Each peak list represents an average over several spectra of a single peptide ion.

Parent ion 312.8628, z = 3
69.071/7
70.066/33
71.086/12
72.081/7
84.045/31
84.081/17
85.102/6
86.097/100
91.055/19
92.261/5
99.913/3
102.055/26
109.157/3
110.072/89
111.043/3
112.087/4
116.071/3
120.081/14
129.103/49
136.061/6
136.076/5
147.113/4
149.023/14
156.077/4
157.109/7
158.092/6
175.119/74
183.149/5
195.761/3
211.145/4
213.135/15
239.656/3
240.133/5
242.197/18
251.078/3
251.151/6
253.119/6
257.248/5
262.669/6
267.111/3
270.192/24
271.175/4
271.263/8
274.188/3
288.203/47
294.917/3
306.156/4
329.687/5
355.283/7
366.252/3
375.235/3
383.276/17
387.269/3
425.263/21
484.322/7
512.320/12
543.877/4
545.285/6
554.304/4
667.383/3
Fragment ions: Imm-E-H2O (84.05) | Imm-L/I (86.10) | Imm-E (102.06) | Imm-H (110.07) | Imm-R-NH3 (112.09) | y1-H2O (157.11) | y1-NH3 (158.09) | y1 (175.12) | y3²⁺ (213.14) | a2 (242.20) | int. HL (251.15) | int. EH (267.11) | b2 (270.19) | y2-NH3 (271.18) | y2 (288.20) | a3 (355.28) | b3-NH3 (366.25) | b3 (383.28) | y3 (425.26) | a4 (484.32) | b4 (512.32) | y4 (554.30) | y5 (667.38)
Best hit: RIIEHLR, firm, 99%
Chemical formula: C41H73N15O10; Matched intensity: 64%; Bond coverage: 5 of 6; Protein match: Lipopolysaccharide export system ATP-binding protein LptB (lptB, P0A9V1); Location: 178-184; Species: Escherichia coli; Order taken from the database: R1-I2

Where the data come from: Material from Escherichia coli was analysed. Fragmentation mode: HCD.